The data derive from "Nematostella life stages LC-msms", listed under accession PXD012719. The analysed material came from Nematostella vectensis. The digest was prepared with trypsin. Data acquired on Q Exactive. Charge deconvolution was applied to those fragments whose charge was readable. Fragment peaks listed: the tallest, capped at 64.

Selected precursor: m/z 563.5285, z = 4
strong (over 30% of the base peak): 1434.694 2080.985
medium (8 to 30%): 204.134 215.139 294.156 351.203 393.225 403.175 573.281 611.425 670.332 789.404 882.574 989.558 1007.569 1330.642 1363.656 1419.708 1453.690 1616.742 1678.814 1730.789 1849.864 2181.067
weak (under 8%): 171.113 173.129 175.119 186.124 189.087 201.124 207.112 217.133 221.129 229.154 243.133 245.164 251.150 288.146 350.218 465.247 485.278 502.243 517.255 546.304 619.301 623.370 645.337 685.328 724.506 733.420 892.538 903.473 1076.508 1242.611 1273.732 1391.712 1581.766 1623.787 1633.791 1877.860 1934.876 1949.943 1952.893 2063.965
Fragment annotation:
204.134,y2
351.203,y3
465.247,y4
685.328,y6
1076.508,y9
1363.656,y11
1434.694,y12
1581.766,y13
1678.814,y14
1949.943,y16
2080.985,y17
171.113,b2
573.281,b5
670.332,b6
1419.708,b12
1623.787,b14
186.124,y2-H2O
2063.965,y17-NH3
1391.712,a12
288.146,MR internal
403.175,MRD internal
502.243,VMRD internal
Putative peptide: AVMRDPFAMRPFFGYNFGK (prob. 99%)
Modified residues: none
Formula: C106H151N27O24S2
Calculated mass: 2250.0867 Da
Share of listed intensity explained: 47%
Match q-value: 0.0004
Order taken from the database: A1-V2, R4-D5, M9-R10, P11-F12, G18-K19